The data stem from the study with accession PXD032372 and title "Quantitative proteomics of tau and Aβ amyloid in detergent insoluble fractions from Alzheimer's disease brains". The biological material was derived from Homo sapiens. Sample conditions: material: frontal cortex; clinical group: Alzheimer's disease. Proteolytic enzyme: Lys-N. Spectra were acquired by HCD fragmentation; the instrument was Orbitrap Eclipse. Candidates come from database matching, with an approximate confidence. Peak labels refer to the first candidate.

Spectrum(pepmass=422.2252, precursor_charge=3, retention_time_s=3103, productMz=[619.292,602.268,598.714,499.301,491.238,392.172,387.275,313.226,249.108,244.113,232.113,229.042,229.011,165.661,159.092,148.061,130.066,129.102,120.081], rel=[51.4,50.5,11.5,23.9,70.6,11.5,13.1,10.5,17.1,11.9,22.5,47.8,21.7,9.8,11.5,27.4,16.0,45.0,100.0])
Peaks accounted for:
m/z 491.238: y4
m/z 619.292: y5
m/z 313.226: b3
m/z 499.301: b4
m/z 602.268: y5-NH3
m/z 120.081: imm(F)
m/z 159.092: imm(W)
Best match: KALWFQGRC(+57.02)V
Confidence: 0.90
Theoretical neutral mass: 1263.6546 Da | Precursor mass error: -0.7 ppm | Backbone bonds with an ion: 4 of 9 | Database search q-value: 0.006 | Species: Homo sapiens